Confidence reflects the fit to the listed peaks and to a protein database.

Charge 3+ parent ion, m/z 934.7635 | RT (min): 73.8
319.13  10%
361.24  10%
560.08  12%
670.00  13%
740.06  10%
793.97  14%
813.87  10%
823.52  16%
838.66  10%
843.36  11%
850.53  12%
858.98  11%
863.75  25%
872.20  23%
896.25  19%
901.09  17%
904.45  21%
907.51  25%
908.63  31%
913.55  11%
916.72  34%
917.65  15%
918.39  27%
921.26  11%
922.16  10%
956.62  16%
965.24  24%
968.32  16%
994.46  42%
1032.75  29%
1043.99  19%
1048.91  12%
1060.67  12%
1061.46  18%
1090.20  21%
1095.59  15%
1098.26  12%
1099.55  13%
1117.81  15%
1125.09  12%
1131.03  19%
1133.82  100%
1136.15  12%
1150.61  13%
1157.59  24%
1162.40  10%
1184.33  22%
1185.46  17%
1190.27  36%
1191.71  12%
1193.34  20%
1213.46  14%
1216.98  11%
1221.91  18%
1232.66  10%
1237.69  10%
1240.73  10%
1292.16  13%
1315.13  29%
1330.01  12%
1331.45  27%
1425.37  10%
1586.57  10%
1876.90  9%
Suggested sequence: NFGVIQTNSVGVIDNSYSGDQDMWR (confident, 99%)
Elemental formula: C120H180N34O42S
Calculated monoisotopic mass: 2801.2715 Da
Precursor mass error: -1.0 ppm
Intensity explained: 31%
Backbone bonds with an ion: 11 of 24
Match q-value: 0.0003
Species: Butyrivibrio fibrisolvens
Precursor neutral mass: 2801.269 Da
Fragment ions:
y8 994.46
y7 907.51
y9 1157.59
y17^2+ 965.24
y15^2+ 872.20
y21-18^2+ 1184.33
y21^2+ 1193.34
b17-18^2+ 896.25
b23^2+ 1221.91
b19-18^2+ 968.32
b16^2+ 823.52
b11 1117.81
y13^2+ 793.97
b11-18 1099.55
y6 850.53
b10 1060.67
y14^2+ 843.36
y2 361.24
y13 1586.57
b3 319.13

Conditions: The digesting enzyme was trypsin. Dissociation method: CID. Fragment m/z values are accurate only to about 0.5.